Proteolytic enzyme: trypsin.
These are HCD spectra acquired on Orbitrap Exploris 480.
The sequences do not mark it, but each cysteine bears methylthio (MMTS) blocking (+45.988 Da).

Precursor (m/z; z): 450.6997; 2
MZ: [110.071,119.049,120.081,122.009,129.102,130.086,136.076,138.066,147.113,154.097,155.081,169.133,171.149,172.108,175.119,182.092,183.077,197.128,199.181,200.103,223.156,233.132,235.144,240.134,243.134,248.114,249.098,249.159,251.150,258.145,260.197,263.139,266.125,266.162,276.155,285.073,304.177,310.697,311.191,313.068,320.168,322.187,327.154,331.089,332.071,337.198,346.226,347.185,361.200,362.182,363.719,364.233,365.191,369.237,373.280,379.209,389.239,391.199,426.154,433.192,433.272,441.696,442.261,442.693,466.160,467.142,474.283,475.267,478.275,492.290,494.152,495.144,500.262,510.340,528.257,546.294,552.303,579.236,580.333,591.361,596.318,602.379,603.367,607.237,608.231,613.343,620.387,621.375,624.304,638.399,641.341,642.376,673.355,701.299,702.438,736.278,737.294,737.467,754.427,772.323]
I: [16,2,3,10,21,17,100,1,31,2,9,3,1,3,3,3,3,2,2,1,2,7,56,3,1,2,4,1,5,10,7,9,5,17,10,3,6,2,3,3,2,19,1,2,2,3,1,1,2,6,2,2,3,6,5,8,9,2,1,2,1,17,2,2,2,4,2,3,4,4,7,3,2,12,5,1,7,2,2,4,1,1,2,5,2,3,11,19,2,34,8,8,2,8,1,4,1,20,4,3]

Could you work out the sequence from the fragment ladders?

From precursor m/z 450.6997 and charge 2+, the neutral mass comes to 899.385 Da.

y fragments, read from the C-terminus, starting with one water and one proton (19.018):
y1 147.113: +128.095 = K
y2 276.155: +129.042 = E
y3 389.239: +113.084 = L/I
y4 552.303: +163.064 = Y
y5 701.299: +148.996 = C(+45.99)
MH+ - last y ion: 199.09 = possibly A + Q

That gives {199.09}CYLEK; these steps do not settle the rest. Mass does not tell L from I, so L stands for either.

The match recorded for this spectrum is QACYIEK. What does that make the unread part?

QA accounts for the 199.09 gap (calc. 199.096).
Its calculated mass is 899.388 Da, and the precursor gives 899.385.

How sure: 0.99
Ion assignments:
147.113	y1
276.155	y2
389.239	y3
552.303	y4
701.299	y5
200.103	b2
129.102	y1-H2O
130.086	y1-NH3
258.145	y2-H2O
182.092	b2-H2O
183.077	b2-NH3
331.089	b3-H2O
332.071	b3-NH3
494.152	b4-H2O
607.237	b5-H2O
736.278	b6-H2O
172.108	a2
441.696	p-H2O 2+
426.154	int. CYI
136.076	imm Y